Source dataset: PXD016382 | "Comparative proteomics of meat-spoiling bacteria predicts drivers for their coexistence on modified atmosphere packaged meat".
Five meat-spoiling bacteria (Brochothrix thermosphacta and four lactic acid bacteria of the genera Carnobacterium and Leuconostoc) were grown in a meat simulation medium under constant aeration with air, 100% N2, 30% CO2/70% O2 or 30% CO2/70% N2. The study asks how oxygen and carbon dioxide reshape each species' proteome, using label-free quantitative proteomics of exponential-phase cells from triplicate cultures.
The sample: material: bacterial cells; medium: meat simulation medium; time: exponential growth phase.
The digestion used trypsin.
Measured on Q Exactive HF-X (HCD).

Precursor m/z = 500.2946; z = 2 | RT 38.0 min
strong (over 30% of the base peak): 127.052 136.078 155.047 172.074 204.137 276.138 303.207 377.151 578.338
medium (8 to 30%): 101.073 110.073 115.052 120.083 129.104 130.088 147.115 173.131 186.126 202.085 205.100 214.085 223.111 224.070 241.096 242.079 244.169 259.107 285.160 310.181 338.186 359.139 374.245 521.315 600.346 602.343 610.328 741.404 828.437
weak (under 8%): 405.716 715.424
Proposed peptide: VGQIGVMAPK
Reliability: probable, 90%
Chemical formula: C44H78N12O12S
Calculated mass: 998.5583 Da
Share of listed intensity explained: 13%
Cleavages seen: 4 of 9
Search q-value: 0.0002
Source protein: Zinc metalloprotease (rseP, A0A2X0S747)
Taxon: Brochothrix thermosphacta
Measured neutral mass: 998.575 Da
Residues whose order the peaks leave open: V1-Q3, G5-A8
Marked peaks:
- imm Q, 101.07
- a2, 129.10
- y1-NH3, 130.09
- y1, 147.12
- y2, 244.17
- b3, 285.16
- y6, 602.34
- y7, 715.42
Further peaks fit a co-eluting peptide: GNSYGFAVGK, charge 2, m/z 500.26; its peaks: b2 172.07, y2 204.14, b3 259.11, y3 303.21, y4 374.25, y5 521.32, y6 578.34, y7 741.40, y8 828.44